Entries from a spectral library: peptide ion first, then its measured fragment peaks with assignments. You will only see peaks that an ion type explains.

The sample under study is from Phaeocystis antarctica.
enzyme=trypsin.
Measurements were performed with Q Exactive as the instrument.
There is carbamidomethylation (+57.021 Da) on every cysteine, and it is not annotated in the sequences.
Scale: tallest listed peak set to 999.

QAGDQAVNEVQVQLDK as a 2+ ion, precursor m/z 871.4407
1072.562 | 999 y9 / 554.218 | 912 b6-NH3 / 483.183 | 665 b5-NH3 / 602.350 | 603 y5 / 1171.642 | 595 y10 / 862.437 | 514 prec-H2O^2 / 147.112 | 474 y1 / 355.125 | 446 b4-NH3 / 129.102 | 406 y1-H2O / 200.103 | 401 b2 /
1242.668 | 371 y11 / 354.141 | 340 b4-H2O / 486.257 | 329 y4-NH3 / 244.092 | 323 internal DQ / 503.282 | 304 y4 / 958.525 | 203 y8 / 262.140 | 187 y2 / 375.224 | 184 y3 / 228.135 | 183 internal VQ / 183.076 | 176 b2-NH3 /
730.406 | 157 y6 / 485.272 | 152 y4-H2O / 713.382 | 137 y6-NH3 / 829.474 | 135 y7 / 172.108 | 132 a2 / 200.138 | 125 internal VQ-CO / 372.150 | 113 b4 / 343.160 | 102 internal VNE / 301.114 | 101 internal GDQ / 456.246 | 101 internal EVQV /
182.092 | 97 b2-H2O / 257.125 | 97 b3 / 130.086 | 96 y1-NH3
How sure: almost certain, 99%